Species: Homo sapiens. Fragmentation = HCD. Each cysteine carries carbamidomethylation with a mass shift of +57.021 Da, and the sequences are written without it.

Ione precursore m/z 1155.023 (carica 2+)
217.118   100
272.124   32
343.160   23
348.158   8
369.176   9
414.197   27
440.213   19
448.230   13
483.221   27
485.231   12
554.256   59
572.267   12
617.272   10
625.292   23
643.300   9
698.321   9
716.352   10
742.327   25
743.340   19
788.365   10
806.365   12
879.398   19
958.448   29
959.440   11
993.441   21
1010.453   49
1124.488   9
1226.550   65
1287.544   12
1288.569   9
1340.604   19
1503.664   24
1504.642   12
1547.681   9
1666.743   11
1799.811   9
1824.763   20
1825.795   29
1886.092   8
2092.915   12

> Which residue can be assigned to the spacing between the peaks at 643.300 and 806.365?
The gap amounts to 163.065; the matching residue is tyrosine (Y) at residue mass 163.063.

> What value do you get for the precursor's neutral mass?
2308.031 Da, the result of (m/z minus 1.00728) times 2.

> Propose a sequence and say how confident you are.
AAEAAASAYYNPGNPHNVYMPT
Assignment confidence: 99%
Could also be: none close

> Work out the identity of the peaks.
| m/z | ion |
|---|---|
| 217.12 | y2 |
| 348.16 | y3 |
| 958.45 | y8 |
| 1226.55 | y11 |
| 1340.60 | y12 |
| 1503.66 | y13 |
| 272.12 | b3 |
| 343.16 | b4 |
| 414.20 | b5 |
| 485.23 | b6 |
| 572.27 | b7 |
| 643.30 | b8 |
| 806.37 | b9 |
| 2092.92 | b20 |
| 1010.45 | y19-H2O²⁺ |
| 554.26 | b7-H2O |
| 625.29 | b8-H2O |
| 448.23 | int(PHNV) |

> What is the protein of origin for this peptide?
WW domain-binding protein 2 (WBP2, Q969T9), residues 223 to 244.